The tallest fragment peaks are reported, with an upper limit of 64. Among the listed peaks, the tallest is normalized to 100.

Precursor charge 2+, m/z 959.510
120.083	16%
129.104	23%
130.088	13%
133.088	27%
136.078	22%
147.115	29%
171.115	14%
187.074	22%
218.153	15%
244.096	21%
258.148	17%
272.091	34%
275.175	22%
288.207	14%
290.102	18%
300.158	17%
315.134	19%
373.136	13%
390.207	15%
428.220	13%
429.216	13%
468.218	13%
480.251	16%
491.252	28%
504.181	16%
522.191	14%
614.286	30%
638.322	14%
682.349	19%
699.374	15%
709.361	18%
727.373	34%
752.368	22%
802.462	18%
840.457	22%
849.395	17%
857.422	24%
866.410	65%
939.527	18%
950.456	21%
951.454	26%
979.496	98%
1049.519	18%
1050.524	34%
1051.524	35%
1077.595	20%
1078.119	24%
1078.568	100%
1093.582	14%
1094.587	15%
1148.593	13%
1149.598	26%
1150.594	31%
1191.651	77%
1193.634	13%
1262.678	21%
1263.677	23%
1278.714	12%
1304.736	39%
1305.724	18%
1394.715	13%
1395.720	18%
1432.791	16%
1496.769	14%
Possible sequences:
* LGEGEQLLVINNFTDQK (very high)
Chemical formula: C84H136N22O29
Monoisotopic mass: 1916.9844 Da
Explained intensity: 58%
Cleavages seen: 14 of 16
Neutral mass: 1917.005 Da
Order taken from the database: L1-G2, G4-E5
Labelled peaks:
120.083	16% <imm. F>
129.104	23% <y1-H2O>
130.088	13% <y1-NH3>
133.088	27% <unassigned>
136.078	22% <unassigned>
147.115	29% <y1>
171.115	14% <b2>
187.074	22% <int. GE>
218.153	15% <unassigned>
244.096	21% <int. DQ>
258.148	17% <y2-NH3>
272.091	34% <unassigned>
275.175	22% <y2>
288.207	14% <unassigned>
290.102	18% <unassigned>
300.158	17% <b3>
315.134	19% <int. GEQ>
373.136	13% <unassigned>
390.207	15% <y3>
428.220	13% <int. GEQL>
429.216	13% <unassigned>
468.218	13% <b5-H2O>
480.251	16% <unassigned>
491.252	28% <y4>
504.181	16% <unassigned>
522.191	14% <unassigned>
614.286	30% <b6>
638.322	14% <y5>
682.349	19% <unassigned>
699.374	15% <a7>
709.361	18% <b7-H2O>
727.373	34% <b7>
752.368	22% <y6>
802.462	18% <unassigned>
840.457	22% <b8>
849.395	17% <unassigned>
857.422	24% <unassigned>
866.410	65% <y7>
939.527	18% <b9>
950.456	21% <unassigned>
951.454	26% <unassigned>
979.496	98% <y8>
1049.519	18% <unassigned>
1050.524	34% <unassigned>
1051.524	35% <unassigned>
1077.595	20% <unassigned>
1078.119	24% <unassigned>
1078.568	100% <y9>
1093.582	14% <unassigned>
1094.587	15% <unassigned>
1148.593	13% <unassigned>
1149.598	26% <unassigned>
1150.594	31% <unassigned>
1191.651	77% <y10>
1193.634	13% <unassigned>
1262.678	21% <b12-H2O>
1263.677	23% <b12-NH3>
1278.714	12% <unassigned>
1304.736	39% <y11>
1305.724	18% <unassigned>
1394.715	13% <unassigned>
1395.720	18% <unassigned>
1432.791	16% <y12>
1496.769	14% <unassigned>

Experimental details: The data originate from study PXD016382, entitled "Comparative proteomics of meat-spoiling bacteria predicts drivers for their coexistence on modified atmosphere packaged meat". Conditions of this sample: material: bacterial cells; medium: meat simulation medium; time: exponential growth phase. Digestion: trypsin. The spectra come from Q Exactive HF-X, and fragmentation was by HCD.